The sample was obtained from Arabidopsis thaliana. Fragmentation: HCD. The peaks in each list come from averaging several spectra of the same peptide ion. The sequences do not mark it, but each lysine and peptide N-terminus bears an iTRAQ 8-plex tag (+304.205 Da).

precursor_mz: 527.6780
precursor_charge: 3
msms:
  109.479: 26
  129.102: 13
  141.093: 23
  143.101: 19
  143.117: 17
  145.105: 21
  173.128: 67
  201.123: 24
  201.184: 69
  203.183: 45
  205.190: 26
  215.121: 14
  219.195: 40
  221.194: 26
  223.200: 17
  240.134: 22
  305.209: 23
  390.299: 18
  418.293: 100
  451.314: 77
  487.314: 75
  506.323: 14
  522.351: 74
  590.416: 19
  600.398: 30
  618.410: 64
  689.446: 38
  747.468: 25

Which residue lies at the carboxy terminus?
Lysine [K].

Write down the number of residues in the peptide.
It has 10 residues.

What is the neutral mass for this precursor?
With 1.00728 as the proton mass, (m/z − 1.00728) × 3 = 1580.012 Da.

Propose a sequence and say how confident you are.
ISLAGLSLAK
Est. probability: 0.99

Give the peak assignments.
- int(SL-CO), 173.13
- int(SL), 201.12
- intact tag, 305.21
- a(1), 390.30
- b(1), 418.29
- y(1), 451.31
- b(2)-H2O, 487.31
- y(2), 522.35
- a(3), 590.42
- b(3)-H2O, 600.40
- b(3), 618.41
- b(4), 689.45

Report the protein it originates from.
Aspartate aminotransferase, chloroplastic (ASP5, P46248), residues 428 to 437.

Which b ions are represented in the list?
b1, b3 and b4.

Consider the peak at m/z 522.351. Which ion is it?
m/z: 522.351 | Ion: y(2) | Description: the last 2 residues (AK), charge 1+

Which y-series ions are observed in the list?
y1 and y2.